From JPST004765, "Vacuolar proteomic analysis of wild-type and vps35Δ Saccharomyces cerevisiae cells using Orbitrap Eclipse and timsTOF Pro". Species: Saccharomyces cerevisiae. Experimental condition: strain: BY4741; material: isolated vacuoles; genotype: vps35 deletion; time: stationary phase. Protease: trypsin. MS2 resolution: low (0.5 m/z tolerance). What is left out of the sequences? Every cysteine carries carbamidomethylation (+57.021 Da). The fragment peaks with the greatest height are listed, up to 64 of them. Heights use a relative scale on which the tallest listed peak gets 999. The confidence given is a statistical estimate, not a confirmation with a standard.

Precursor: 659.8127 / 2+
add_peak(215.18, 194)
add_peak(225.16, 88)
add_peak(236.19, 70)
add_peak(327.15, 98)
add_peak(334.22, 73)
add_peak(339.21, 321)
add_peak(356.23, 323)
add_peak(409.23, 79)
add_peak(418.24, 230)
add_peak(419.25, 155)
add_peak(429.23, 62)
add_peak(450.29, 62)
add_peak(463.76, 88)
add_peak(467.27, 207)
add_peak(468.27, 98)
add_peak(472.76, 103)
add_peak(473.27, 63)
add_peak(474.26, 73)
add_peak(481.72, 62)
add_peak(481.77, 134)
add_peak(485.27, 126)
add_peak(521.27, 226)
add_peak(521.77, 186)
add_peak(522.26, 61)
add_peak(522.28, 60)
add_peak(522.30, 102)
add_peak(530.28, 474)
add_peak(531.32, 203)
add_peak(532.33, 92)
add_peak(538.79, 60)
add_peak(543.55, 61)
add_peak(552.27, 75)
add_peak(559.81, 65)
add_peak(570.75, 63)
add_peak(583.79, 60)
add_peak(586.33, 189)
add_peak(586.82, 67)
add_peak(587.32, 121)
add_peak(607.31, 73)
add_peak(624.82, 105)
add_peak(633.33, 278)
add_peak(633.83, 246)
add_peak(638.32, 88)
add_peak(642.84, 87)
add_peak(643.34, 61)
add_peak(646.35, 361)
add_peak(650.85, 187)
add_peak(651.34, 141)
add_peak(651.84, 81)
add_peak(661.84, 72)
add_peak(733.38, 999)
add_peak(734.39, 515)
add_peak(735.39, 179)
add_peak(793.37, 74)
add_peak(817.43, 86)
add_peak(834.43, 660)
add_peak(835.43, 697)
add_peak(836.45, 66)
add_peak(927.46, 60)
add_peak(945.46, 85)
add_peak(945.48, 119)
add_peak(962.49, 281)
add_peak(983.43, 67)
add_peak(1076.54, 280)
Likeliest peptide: ELNQTSDLNER
Posterior probability: 0.99
Modifications: none
Molecular formula: C52H87N17O23
Calculated monoisotopic mass: 1317.6161 Da
Cleavages seen: 7 of 10
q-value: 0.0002
Protein match: Structural maintenance of chromosomes protein 6 (SMC6, Q12749)
Protein's organism: Saccharomyces cerevisiae
Measured neutral mass: 1317.611 Da
Assignments: a2 at 215.18, b2-H2O at 225.16, b3-H2O at 339.21, y3 at 418.24, b4-H2O at 467.27, y8++ at 481.77, b4 at 485.27, y4 at 531.32, y4 isotope at 532.33, y9++ at 538.79, b5 at 586.33, y5 at 646.35, parent-H2O++ at 650.85, y6 at 733.38, y6 isotope at 734.39, y7-NH3 at 817.43, y7 at 834.43, y8-NH3 at 945.48, y8 at 962.49, y9 at 1076.54